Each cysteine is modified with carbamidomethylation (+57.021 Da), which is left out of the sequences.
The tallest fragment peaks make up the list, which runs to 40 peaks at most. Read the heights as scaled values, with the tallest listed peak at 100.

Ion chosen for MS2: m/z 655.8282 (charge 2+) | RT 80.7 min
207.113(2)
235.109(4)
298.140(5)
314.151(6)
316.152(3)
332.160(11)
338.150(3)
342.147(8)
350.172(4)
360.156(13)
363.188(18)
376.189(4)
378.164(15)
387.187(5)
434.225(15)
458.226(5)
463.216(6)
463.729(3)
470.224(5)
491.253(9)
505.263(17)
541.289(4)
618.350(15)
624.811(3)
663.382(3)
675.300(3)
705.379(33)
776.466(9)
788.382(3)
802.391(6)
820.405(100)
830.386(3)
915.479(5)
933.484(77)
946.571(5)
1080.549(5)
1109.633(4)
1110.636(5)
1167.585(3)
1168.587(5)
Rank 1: [Acetyl]-TSFIDSLAASEK
Estimated confidence: 99%
PTMs: acetylation on the N-terminus | Calculated mass: 1309.6402 Da | Order not fixed by the main ion series: S10-K12
Assigned peaks:
207.113(2) (int. SF-CO)
235.109(4) (int. SF)
298.140(5) (int. IDS-H2O)
314.151(6) (n/a)
316.152(3) (int. IDS)
332.160(11) (n/a)
338.150(3) (n/a)
342.147(8) (n/a)
350.172(4) (a3)
360.156(13) (b3-H2O)
363.188(18) (y3)
376.189(4) (int. FID)
378.164(15) (b3)
387.187(5) (int. DSLA)
434.225(15) (y4)
458.226(5) (n/a)
463.216(6) (int. SFID)
463.729(3) (n/a)
470.224(5) (n/a)
491.253(9) (b4)
505.263(17) (y5)
541.289(4) (n/a)
618.350(15) (y6)
624.811(3) (n/a)
663.382(3) (n/a)
675.300(3) (b6-H2O)
705.379(33) (y7)
776.466(9) (n/a)
788.382(3) (b7-H2O)
802.391(6) (y8-H2O)
820.405(100) (y8)
830.386(3) (n/a)
915.479(5) (y9-H2O)
933.484(77) (y9)
946.571(5) (n/a)
1080.549(5) (y10)
1109.633(4) (n/a)
1110.636(5) (n/a)
1167.585(3) (y11)
1168.587(5) (n/a)

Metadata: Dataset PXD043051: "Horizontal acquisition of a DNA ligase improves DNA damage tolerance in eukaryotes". The sample was sourced from Adineta vaga. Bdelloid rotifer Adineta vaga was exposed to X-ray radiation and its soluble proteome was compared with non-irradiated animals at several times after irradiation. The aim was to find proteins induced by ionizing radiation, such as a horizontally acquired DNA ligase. Conditions of this sample: material: whole animal soluble protein extract. The peptides come from proteins digested with trypsin. Recorded on timsTOF Pro.